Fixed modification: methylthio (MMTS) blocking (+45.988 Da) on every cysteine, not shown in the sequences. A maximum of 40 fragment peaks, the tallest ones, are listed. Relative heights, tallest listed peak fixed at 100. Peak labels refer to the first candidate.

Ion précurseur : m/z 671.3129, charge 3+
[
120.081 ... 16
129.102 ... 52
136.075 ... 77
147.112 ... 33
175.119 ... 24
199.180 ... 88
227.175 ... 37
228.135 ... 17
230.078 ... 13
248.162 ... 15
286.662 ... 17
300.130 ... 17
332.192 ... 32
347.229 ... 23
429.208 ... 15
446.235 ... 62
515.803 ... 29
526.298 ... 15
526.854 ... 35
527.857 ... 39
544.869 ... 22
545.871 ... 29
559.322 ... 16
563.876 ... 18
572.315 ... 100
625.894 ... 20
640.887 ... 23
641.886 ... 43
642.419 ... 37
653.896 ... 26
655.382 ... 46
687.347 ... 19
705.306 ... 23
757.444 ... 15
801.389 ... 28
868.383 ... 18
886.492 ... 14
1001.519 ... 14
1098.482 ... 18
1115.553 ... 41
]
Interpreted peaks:
175.119,y1 +R
572.315,y5
286.662,y5++
687.347,y6 +D
801.389,y7 +N
705.306,b6
868.383,b7 +Y
136.075,imm. Y
Rank 1: KEICNAYTELNDPATQR
Estimated confidence: fairly confident
Chemical formula: C83H134N24O30S2
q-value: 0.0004
Precursor neutral mass: 2010.917 Da
Order not shown by the fragments: K1-A6, T8-L10, P13-Q16

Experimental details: The digest was prepared with trypsin. The fragmentation method was HCD, and the measurements were made on Orbitrap Exploris 480.